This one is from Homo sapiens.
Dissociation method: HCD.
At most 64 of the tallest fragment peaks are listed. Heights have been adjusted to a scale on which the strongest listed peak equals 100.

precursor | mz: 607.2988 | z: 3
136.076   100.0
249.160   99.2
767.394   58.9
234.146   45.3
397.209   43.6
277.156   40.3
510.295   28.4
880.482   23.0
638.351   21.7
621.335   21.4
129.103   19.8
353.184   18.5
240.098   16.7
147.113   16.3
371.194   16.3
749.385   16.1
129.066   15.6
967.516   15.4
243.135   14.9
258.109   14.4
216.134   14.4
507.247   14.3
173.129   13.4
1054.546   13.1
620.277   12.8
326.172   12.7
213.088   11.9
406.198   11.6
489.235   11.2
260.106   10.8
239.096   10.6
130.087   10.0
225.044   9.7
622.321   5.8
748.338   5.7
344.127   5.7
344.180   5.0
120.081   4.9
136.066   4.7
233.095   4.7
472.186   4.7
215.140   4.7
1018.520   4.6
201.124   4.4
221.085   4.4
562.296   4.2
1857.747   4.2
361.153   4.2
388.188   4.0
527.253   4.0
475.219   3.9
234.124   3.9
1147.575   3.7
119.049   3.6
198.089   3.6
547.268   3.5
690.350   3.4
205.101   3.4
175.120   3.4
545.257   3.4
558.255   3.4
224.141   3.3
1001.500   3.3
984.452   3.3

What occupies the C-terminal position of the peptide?
K = lysine.

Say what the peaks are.
147.113 y1; 234.146 y2; 397.209 y3; 510.295 y4; 638.351 y5; 767.394 y6; 880.482 y7; 967.516 y8; 1054.546 y9; 277.156 b2; 406.198 b3; 507.247 b4; 129.103 y1-H2O; 130.087 y1-NH3; 216.134 y2-H2O; 749.385 y6-H2O; 388.188 b3-H2O; 489.235 b4-H2O; 620.277 b5-H2O; 748.338 b6-H2O; 249.160 a2; 173.129 int. SL-CO; 201.124 int. SL; 205.101 int. TM-CO; 215.140 int. LE-CO; 233.095 int. TM; 240.098 int. EQ-H2O; 243.135 int. LE; 258.109 int. EQ; 260.106 int. MQ; 326.172 int. LET-H2O; 344.180 int. LET; 353.184 int. LEQ-H2O; 361.153 int. TMQ; 371.194 int. LEQ; 136.076 imm(Y)

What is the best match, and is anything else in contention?
1) YLETMQSSLEQLYSK (99%)

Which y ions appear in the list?
y1, y2, y3, y4, y5, y6, y7, y8 and y9.

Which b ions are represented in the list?
b2, b3 and b4.